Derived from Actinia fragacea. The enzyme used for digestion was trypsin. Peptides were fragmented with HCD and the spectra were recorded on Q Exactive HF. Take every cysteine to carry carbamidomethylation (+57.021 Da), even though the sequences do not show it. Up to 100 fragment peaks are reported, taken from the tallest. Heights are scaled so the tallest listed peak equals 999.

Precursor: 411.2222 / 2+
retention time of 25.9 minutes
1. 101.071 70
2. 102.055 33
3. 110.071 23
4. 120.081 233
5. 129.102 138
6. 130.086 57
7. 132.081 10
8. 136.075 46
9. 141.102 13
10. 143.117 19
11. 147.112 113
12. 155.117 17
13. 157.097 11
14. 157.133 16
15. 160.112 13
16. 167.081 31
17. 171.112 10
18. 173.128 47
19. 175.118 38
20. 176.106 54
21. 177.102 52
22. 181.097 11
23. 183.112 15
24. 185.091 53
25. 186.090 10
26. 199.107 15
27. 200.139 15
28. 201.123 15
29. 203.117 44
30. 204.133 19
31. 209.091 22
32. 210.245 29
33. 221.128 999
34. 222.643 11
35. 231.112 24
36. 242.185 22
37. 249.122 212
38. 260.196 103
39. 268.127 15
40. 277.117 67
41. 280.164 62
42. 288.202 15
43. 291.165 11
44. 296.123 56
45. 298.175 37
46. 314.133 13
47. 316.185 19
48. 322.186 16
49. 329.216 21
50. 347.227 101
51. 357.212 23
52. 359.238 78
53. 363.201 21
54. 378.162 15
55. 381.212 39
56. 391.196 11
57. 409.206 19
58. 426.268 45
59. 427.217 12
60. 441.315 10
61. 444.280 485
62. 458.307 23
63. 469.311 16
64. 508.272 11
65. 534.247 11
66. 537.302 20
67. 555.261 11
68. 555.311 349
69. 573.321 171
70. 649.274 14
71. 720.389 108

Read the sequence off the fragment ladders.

Precursor m/z = 411.2222, charge = 2+, neutral mass = 820.430 Da.

y series from the C-terminal end, starting value H2O + H+ (19.018):
y1 147.112: +128.094 = K
y2 260.196: +113.084 = L/I
y3 347.227: +87.031 = S
y4 444.280: +97.053 = P
y5 573.321: +129.041 = E
y6 720.389: +147.068 = F
From the end of the y ladder to the whole peptide (MH+): 101.05 = T

b ions read from the N-terminal end; the starting point is a proton (1.007):
b2 249.122: +248.115 = a gap, perhaps F + T
b3 378.162: +129.040 = E

The match is TFEPSLK (calculated mass 820.433 Da). Telling L from I takes more than these masses.

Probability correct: 99%
Assigned peaks:
m/z 102.055: immonium E
m/z 120.081: immonium F
m/z 129.102: y1-H2O
m/z 130.086: y1-NH3
m/z 147.112: y1
m/z 157.097: internal PS-CO
m/z 167.081: internal PS-H2O
m/z 173.128: internal SL-CO
m/z 183.112: internal SL-H2O
m/z 185.091: internal PS
m/z 201.123: internal SL
m/z 221.128: a2
m/z 222.643: y4++
m/z 231.112: b2-H2O
m/z 242.185: y2-H2O
m/z 249.122: b2
m/z 260.196: y2
m/z 277.117: internal FE
m/z 280.164: internal PSL-H2O
m/z 296.123: internal EPS-H2O
m/z 298.175: internal PSL
m/z 314.133: internal EPS
m/z 329.216: y3-H2O
m/z 347.227: y3
m/z 378.162: b3
m/z 426.268: y4-H2O
m/z 427.217: internal EPSL
m/z 444.280: y4
m/z 555.311: y5-H2O
m/z 573.321: y5
m/z 720.389: y6